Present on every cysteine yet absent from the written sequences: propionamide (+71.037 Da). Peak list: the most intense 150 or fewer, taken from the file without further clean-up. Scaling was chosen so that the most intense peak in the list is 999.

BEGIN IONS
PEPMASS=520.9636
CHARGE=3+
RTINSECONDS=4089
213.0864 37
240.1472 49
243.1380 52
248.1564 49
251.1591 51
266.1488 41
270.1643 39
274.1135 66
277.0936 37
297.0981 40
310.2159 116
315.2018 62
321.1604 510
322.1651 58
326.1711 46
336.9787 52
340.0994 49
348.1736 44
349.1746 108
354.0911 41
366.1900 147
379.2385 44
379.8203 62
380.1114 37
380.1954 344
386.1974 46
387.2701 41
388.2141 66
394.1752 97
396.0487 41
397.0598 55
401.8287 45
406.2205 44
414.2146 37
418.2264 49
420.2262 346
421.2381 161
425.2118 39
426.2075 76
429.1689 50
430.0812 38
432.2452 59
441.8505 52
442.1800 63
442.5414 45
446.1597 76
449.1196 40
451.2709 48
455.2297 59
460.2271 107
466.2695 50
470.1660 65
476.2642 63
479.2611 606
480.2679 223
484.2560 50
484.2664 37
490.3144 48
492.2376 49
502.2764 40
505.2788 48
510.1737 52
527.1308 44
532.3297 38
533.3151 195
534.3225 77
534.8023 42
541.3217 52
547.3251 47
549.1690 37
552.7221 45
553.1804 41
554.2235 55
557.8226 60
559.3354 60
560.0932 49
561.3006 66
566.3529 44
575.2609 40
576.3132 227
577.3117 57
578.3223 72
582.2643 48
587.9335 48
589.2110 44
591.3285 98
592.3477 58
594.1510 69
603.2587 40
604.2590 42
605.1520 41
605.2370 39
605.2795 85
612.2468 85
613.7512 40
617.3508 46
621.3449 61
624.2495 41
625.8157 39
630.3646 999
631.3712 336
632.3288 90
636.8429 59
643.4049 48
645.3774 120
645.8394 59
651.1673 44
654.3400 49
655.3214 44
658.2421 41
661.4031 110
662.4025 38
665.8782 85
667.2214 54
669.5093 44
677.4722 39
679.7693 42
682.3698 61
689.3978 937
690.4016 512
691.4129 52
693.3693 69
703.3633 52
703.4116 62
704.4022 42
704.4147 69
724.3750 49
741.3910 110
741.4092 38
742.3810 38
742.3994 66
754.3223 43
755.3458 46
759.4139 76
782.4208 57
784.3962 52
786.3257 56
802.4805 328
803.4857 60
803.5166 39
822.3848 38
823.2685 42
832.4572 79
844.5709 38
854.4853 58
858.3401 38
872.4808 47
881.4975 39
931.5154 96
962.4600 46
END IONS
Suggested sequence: IHEVPLLEPLVCK - 0.99
Elemental formula: C72H121N17O19S
Protein: Dystrophia myotonica WD repeat-containing protein (DMWD, Q09019)
Neutral mass: 1559.869 Da
Annotation:
- y2, 321.1604
- y3, 420.2262
- y4, 533.3151
- y5, 630.3646
- y6, 759.4139
- y7, 872.4808
- b3, 380.1954
- b4, 479.2611
- b5, 576.3132
- b6, 689.3978
- b7, 802.4805
- b8, 931.5154
- b8^2, 466.2695
- y6-H2O, 741.3910
- y6-NH3, 742.3810
- y7-H2O, 854.4853
- a6, 661.4031
- int EVP, 326.1711
- int PLVC, 484.2560
- y2+i, 322.1651
- b4+i, 480.2679
- y4+i, 534.3225
- b5+i, 577.3117
- y5+i, 631.3712
- a6+i, 662.4025
- b6+i, 690.4016
- y6-H2O+i, 742.3994
- b7+i, 803.4857

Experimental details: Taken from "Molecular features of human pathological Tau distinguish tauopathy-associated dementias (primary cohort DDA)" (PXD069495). Biological source: Homo sapiens. Conditions of this sample: material: cerebral cortex; clinical group: Alzheimer disease; extract: sarkosyl-insoluble fraction. The peptides result from digestion with trypsin. Data were collected on timsTOF Pro.